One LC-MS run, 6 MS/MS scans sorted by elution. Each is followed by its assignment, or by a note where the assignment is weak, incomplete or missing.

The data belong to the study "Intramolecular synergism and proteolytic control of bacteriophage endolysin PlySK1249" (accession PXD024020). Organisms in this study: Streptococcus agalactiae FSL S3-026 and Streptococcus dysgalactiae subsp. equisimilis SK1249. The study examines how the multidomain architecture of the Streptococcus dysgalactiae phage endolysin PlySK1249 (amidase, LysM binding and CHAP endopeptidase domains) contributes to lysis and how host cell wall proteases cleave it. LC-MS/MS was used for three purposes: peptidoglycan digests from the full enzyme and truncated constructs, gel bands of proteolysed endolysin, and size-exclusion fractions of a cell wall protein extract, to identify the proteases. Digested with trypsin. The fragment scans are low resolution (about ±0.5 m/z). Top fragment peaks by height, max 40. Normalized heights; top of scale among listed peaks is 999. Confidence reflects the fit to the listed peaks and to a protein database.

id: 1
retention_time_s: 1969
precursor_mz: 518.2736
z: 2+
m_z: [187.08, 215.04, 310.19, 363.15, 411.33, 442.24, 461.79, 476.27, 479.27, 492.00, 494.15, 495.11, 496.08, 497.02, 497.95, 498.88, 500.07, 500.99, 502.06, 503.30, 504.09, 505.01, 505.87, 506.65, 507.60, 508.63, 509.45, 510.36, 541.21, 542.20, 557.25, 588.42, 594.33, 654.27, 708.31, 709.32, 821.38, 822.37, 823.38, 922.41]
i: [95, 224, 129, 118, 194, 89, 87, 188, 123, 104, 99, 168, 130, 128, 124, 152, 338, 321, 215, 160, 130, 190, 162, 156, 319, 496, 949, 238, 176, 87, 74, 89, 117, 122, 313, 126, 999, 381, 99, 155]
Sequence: no confident match
Neutral mass: 1034.533 Da

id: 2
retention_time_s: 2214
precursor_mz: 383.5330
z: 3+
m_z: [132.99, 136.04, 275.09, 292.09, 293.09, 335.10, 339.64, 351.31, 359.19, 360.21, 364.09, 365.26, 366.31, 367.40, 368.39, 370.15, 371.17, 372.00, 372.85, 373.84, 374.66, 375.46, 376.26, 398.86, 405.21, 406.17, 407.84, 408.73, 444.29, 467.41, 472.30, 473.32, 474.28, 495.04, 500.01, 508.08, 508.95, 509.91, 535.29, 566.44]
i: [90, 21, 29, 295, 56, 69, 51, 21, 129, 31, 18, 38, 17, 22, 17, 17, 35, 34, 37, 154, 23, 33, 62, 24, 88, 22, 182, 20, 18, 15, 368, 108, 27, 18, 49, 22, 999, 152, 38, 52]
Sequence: unidentified
Neutral mass: 1147.577 Da

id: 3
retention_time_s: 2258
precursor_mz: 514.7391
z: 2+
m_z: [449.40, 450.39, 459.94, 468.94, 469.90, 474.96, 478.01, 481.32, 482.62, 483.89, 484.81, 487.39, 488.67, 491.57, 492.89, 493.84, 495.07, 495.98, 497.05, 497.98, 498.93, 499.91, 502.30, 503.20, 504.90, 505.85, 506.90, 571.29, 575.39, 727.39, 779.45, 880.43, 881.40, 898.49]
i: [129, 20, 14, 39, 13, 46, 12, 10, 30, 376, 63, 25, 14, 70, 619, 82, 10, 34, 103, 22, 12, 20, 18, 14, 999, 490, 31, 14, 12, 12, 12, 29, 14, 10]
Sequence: unidentified
Neutral mass: 1027.464 Da

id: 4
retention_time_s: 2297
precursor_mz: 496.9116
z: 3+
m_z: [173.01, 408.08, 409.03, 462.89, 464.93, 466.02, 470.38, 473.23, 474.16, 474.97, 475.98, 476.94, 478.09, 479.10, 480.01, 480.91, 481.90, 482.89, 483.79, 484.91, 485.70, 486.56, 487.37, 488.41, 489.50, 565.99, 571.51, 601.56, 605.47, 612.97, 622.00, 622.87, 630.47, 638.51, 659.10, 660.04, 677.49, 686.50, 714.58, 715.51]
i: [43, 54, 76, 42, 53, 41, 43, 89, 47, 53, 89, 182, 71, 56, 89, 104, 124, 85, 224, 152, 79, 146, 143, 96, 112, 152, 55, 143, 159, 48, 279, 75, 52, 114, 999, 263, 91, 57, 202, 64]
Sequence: no reliable match
Neutral mass: 1487.713 Da

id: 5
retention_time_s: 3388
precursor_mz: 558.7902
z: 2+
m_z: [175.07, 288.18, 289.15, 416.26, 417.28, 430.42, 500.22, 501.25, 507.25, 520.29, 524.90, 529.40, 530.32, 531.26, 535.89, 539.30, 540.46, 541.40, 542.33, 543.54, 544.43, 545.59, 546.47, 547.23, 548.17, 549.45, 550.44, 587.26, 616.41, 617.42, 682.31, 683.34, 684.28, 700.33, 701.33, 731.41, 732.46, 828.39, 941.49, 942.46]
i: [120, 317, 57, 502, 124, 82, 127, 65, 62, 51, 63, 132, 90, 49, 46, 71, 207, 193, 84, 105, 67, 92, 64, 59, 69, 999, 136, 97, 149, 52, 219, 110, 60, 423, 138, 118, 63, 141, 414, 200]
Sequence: AKADNEAIER
Confidence: speculative
Alternatives: n/a
Neutral mass: 1115.566 Da
Assignments:
| m/z | ion |
|---|---|
| 549.45 | precursor-H2O^2 |
| 700.33 | b7 |
| 682.31 | b7-H2O |
| 942.46 | b9 |
| 828.39 | y7-H2O |
| 701.33 | b7 13C |
| 500.22 | b5 |
| 417.28 | y3 |
| 175.07 | y1 |
| 731.41 | y6 |
| 732.46 | y6 13C |

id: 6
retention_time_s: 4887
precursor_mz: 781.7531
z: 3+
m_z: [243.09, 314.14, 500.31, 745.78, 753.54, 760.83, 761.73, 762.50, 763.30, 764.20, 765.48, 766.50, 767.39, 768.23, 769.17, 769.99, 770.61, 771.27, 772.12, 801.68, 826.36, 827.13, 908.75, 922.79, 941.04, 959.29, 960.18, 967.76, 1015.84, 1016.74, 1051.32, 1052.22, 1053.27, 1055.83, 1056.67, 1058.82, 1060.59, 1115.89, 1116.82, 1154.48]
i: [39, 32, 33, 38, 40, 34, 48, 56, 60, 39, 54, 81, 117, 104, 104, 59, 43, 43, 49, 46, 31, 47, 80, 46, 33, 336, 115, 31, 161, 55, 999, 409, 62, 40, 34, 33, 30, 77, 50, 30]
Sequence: IEAITDVIEAINFSTHNLTNK
Confidence: good
Alternatives: n/a
Formula: C103H167N27O35
Error: +10.9 ppm
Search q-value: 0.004
Neutral mass: 2342.237 Da
Assignments:
| m/z | ion |
|---|---|
| 1051.32 | y19^2 |
| 959.29 | y17^2 |
| 1015.84 | y18^2 |
| 908.75 | y16^2 |
| 1115.89 | y20^2 |
| 801.68 | y14^2 |
| 243.09 | b2 |
| 500.31 | a5 |
| 314.14 | b3 |